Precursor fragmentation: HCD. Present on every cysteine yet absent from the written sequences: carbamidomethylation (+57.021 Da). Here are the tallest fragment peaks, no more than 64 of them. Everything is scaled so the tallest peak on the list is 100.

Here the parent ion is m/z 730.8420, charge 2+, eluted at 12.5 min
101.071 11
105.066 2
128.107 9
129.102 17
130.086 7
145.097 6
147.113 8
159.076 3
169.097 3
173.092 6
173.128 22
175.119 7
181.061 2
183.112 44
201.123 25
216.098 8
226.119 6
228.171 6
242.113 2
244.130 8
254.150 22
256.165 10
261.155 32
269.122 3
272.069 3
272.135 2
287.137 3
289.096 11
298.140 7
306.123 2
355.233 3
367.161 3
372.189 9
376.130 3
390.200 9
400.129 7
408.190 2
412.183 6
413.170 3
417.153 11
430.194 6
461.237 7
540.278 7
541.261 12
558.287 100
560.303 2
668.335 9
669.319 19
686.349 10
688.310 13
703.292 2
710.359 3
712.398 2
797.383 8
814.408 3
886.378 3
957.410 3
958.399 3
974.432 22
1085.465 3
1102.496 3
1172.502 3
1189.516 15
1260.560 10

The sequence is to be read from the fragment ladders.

At charge 2+, a precursor m/z of 730.8420 gives a neutral mass of 1459.669 Da.

Take water plus a proton (19.018) as the start and read the y series from the C-terminus:
y1 147.113: +128.095 = K
y2 261.155: +114.042 = N
y3 390.200: +129.045 = E
y4 461.237: +71.037 = A
y5 558.287: +97.050 = P
y6 686.349: +128.062 = Q
y7 814.408: +128.059 = Q
y8 974.432: +160.024 = C(+57.02)
y9 1102.496: +128.064 = Q
y10 1189.516: +87.020 = S
y11 1260.560: +71.044 = A
The gap from the last y ion to the whole peptide (MH+) is 200.12, which corresponds to possibly L/I + S, or T + V (order not shown)

Result: [200.12 Da]ASQCQQPAENK, incomplete where a mass is shown.

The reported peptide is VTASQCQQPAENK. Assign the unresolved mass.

Gap 200.12 -> VT (200.116)
Its calculated mass is 1459.673 Da, and the precursor gives 1459.669.

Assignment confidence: 0.99
Fragment annotation: imm(Q) 101.07, y(1)-H2O+ 129.10, y(1)-NH3+ 130.09, int TA-CO 145.10, y(1)+ 147.11, int AS 159.08, int PA 169.10, int TA 173.09, a(2)+ 173.13, b(2)-H2O+ 183.11, b(2)+ 201.12, int SQ 216.10, int QP 226.12, y(2)-NH3+ 244.13, b(3)-H2O+ 254.15, y(2)+ 261.16, int ASQ-H2O 269.12, int ASQ 287.14, int QC 289.10, int PAE 298.14, y(3)-H2O+ 372.19, int SQC 376.13, y(3)+ 390.20, int PAEN 412.18, int QCQ 417.15, y(4)+ 461.24, y(5)-H2O+ 540.28, y(5)-NH3+ 541.26, y(5)+ 558.29, y(6)-H2O+ 668.34, y(6)-NH3+ 669.32, y(6)+ 686.35, y(7)-NH3+ 797.38, y(7)+ 814.41, b(8)-NH3+ 886.38, y(8)-NH3+ 957.41, y(8)+ 974.43, y(9)-NH3+ 1085.47, y(9)+ 1102.50, y(10)-NH3+ 1172.50, y(10)+ 1189.52, y(11)+ 1260.56